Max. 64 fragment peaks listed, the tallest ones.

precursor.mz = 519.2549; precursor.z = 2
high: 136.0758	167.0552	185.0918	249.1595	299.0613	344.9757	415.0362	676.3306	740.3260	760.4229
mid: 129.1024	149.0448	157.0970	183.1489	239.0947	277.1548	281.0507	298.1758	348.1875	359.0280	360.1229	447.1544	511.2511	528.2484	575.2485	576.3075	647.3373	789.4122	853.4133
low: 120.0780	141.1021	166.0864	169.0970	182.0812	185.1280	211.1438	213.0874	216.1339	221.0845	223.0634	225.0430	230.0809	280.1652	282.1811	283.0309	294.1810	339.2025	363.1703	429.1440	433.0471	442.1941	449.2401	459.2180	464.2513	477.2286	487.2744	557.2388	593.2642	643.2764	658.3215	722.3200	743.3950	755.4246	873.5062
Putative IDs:
  SPIPDM[Oxidation]SKF | 99%
Precursor mass error: +5.1 ppm
Share of listed intensity explained: 37%
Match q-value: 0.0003
Source protein: Zinc finger CCHC domain-containing protein 8 (ZCCHC8, Q6NZY4)
Residues: 658-666
Stretches of unproven order: S1-P2, M6-S7
Assigned peaks: y1 = 166.0864; y2 = 294.1810; y4 = 528.2484; y5 = 643.2764; y6 = 740.3260; y7 = 853.4133; b2 = 185.0918; b3 = 298.1758; y2-NH3 = 277.1548; y4-CH4SO = 464.2513; y6-CH4SO = 676.3306; y6-H2O = 722.3200; y7-CH4SO = 789.4122; b3-H2O = 280.1652; a2 = 157.0970; PDM[Oxidation] internal = 360.1229; M[Oxidation]SK internal = 363.1703; PDM[Oxidation]S internal = 447.1544; PDM[Oxidation]SK internal = 575.2485

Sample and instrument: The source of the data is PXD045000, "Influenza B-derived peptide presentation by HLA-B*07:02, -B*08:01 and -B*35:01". Sample species: Homo sapiens. Recorded for this sample: strain: C1R.B*35:01; material: B-lymphoblastoid cells; genotype: transfected with HLA-B*35:01; treatment: uninfected; extract: HLA class I peptides immunopurified with W6/32 antibody; fraction: pool 1. The peptides were analyzed without enzymatic digestion. The instrument used was Q Exactive.